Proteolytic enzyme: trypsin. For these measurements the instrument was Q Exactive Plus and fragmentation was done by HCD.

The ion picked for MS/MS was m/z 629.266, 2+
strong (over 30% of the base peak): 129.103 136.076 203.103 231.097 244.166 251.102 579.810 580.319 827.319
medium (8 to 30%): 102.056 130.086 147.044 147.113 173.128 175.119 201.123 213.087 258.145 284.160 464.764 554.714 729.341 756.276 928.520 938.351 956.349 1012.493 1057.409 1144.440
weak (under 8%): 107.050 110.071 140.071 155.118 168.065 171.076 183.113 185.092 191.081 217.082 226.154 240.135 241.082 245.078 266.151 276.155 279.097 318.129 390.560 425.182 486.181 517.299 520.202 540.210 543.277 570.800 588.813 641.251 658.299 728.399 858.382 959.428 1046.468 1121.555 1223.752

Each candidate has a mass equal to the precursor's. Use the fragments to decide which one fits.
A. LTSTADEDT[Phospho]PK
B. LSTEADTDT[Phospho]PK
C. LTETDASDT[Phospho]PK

B; LSTEADTDT[Phospho]PK.

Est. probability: 98%
Fragment annotation: {"E immonium": 102.056, "y1-H2O": 129.103, "y1-NH3": 130.086, "y1": 147.113, "a2": 173.128, "b2-H2O": 183.113, "b2": 201.123, "y2-H2O": 226.154, "y2": 244.166, "b3-H2O": 284.160, "int STE": 318.129, "y3": 425.182, "y9-H2O²⁺": 520.202, "y4": 540.210, "y5-H3PO4": 543.277, "y5": 641.251, "y6-H3PO4": 658.299, "y7-H3PO4": 729.341, "y6": 756.276, "y7": 827.319, "y8-H3PO4": 858.382, "y8-H2O": 938.351, "y8": 956.349, "y9-H3PO4": 959.428, "y10-H3PO4": 1046.468, "y9": 1057.409, "y10": 1144.440}